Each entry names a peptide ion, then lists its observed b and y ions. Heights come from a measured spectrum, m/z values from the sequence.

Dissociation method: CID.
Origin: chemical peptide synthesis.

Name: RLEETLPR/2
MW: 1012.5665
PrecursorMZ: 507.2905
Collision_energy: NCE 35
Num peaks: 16
175.119 15 y1
270.192 9 b2
272.172 18 y2
308.177 1 y5²⁺
385.256 8 y3
399.235 36 b3
420.235 1 b7²⁺
429.240 1 y7²⁺
486.303 95 y4
528.278 57 b4
615.346 45 y5
629.325 14 b5
742.409 100 b6
744.389 27 y6
839.462 18 b7
857.473 56 y7

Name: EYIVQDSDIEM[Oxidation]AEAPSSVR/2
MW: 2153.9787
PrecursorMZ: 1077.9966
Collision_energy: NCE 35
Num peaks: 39
361.219 3 y3
406.197 2 b3
448.251 2 y4
505.266 4 b4
545.304 100 y5
546.753 1 y10²⁺
603.295 1 y11²⁺
616.341 72 y6
633.324 2 b5
704.325 1 y13²⁺
745.384 21 y7
748.351 5 b6
761.838 1 y14²⁺
816.421 21 y8
825.867 6 y15²⁺
835.383 4 b7
875.402 9 y16²⁺
931.944 7 y17²⁺
950.410 5 b8
963.456 16 y9
1013.475 3 y18²⁺
1063.494 11 b9
1092.499 34 y10
1192.537 7 b10
1205.583 14 y11
1320.610 10 y12
1339.572 11 b11
1407.642 16 y13
1410.609 13 b12
1522.669 22 y14
1539.652 43 b13
1610.689 80 b14
1650.728 16 y15
1707.742 1 b15
1749.796 4 y16
1794.774 3 b16
1862.880 1 y17
1881.806 1 b17
1980.874 6 b18

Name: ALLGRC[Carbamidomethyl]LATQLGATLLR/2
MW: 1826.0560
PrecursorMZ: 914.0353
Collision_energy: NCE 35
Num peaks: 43
288.203 5 y2
298.213 4 b3
355.234 4 b4
401.287 9 y3
428.247 7 b8²⁺
436.272 5 y8²⁺
478.771 4 b9²⁺
502.335 11 y4
511.335 32 b5
522.314 12 y10²⁺
542.800 8 b10²⁺
573.372 13 y5
599.342 13 b11²⁺
627.853 13 b12²⁺
630.393 60 y6
663.372 4 b13²⁺
671.366 16 b6
713.895 18 b14²⁺
736.922 11 y13²⁺
743.477 58 y7
765.433 29 y14²⁺
770.437 12 b15²⁺
784.450 36 b7
821.975 31 y15²⁺
855.487 50 b8
871.536 64 y8
878.517 34 y16²⁺
956.535 20 b9
972.584 80 y9
1043.621 78 y10
1084.593 33 b10
1156.705 69 y11
1197.677 43 b11
1254.699 21 b12
1316.735 100 y12
1325.736 27 b13
1426.783 16 b14
1472.837 1 y13
1529.858 1 y14
1539.868 24 b15
1642.942 1 y15
1652.952 79 b16
1756.026 1 y16